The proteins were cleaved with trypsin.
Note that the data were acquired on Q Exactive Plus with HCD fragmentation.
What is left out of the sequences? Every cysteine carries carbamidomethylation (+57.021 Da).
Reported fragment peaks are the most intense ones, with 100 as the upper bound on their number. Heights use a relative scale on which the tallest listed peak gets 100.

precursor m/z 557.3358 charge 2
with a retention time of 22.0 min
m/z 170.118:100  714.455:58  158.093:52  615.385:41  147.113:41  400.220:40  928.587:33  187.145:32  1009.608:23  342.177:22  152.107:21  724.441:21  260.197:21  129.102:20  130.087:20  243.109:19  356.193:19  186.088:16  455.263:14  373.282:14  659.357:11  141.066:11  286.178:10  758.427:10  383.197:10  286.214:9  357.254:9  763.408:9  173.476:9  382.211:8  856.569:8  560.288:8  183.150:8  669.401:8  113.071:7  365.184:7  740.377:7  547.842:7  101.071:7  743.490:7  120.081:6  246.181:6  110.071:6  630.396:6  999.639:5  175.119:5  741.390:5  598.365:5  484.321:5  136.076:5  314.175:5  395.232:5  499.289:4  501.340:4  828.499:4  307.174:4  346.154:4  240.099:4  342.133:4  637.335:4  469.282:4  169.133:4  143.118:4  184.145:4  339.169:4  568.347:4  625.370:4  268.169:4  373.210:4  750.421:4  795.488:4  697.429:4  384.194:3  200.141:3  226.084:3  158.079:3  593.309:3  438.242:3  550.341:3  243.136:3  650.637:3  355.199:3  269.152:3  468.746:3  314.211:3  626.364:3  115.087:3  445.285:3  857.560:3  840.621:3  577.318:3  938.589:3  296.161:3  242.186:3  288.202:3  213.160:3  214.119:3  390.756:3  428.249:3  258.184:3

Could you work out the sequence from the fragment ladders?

The precursor m/z of 557.3358 at charge 2+ translates to a neutral mass of 1112.657 Da.

The y ladder begins at 19.018 (water plus a proton) and is read from the C-terminus:
y1 147.113: +128.095 = K
y2 260.197: +113.084 = L/I
y3 373.282: +113.085 = L/I
y4 501.340: +128.058 = Q
y5 615.385: +114.045 = N
y6 714.455: +99.070 = V
y? 928.587: +214.132 = a gap, perhaps L/I + T
MH+ minus the last y ion: 185.08 = a gap, perhaps A + N, or G + Q

Starting from a proton (1.007), the b series reads from the N-terminus:
b2 186.088: +185.081 = a gap, perhaps A + N, or G + Q
b? 400.220: +214.132 = a gap, perhaps L/I + T
b? 499.289: +99.069 = V
b? 741.390: +242.101 = a gap, perhaps N + Q
Remaining mass between the last b ion and MH+ - H2O: 354.26 = an open gap

These steps get as far as (185.081 Da)(214.132 Da)VNQLLK, leaving the gaps open. L is written for L/I.

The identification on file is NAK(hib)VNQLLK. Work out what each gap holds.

Gap 185.081 -> NA (185.080)
Gap 214.132 -> K(hib) (214.132)
Total: 1112.655 Da calculated, 1112.657 Da from the precursor.

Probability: 90%
Identified fragments:
101.07 → imm Q
129.10 → y1-H2O
130.09 → y1-NH3
147.11 → y1
158.09 → a2
186.09 → b2
242.19 → y2-H2O
260.20 → y2
307.17 → b5(2+)
342.18 → internal-VNQ
356.19 → internal-NQL
373.28 → y3
382.21 → b3-H2O
383.20 → b3-NH3
400.22 → b3
428.25 → internal-K(hib)VN
455.26 → internal-VNQL
499.29 → b4
501.34 → y4
615.39 → y5
697.43 → y6-NH3
714.46 → y6
741.39 → b6
928.59 → y7